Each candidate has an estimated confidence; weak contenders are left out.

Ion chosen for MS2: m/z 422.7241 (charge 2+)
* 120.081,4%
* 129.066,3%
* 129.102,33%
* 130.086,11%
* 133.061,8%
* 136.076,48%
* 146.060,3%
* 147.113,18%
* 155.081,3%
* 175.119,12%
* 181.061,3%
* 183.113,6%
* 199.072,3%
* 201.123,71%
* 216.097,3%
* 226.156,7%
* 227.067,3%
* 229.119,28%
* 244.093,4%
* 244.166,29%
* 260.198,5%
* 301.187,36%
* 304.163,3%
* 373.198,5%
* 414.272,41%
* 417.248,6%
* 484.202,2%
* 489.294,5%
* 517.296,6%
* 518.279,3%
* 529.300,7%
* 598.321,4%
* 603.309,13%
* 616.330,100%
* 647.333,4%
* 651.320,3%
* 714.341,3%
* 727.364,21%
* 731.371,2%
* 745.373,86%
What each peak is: y1 147.113 | y2 244.166 | y3 301.187 | y4 414.272 | y5 529.300 | y6 616.330 | y7 745.373 | b2 229.119 | y1-H2O 129.102 | y1-NH3 130.086 | y2-H2O 226.156 | y6-H2O 598.321 | y7-H2O 727.364 | a2 201.123 | int. GP 155.081
Candidate sequences:
  VESDLGPK (very high)
PTMs: none | Molecular formula: C36H61N9O14 | Precursor mass error: -0.2 ppm | Explained intensity: 76% | Cleavages seen: 7 of 7 | Stretches of unproven order: none

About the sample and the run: Single run from the rat cardiomyoblast cell line H9c2, labelled GA. Conditions of this sample: strain: H9c2. Enzyme used for proteolysis: trypsin. MS2 fragmentation method: HCD.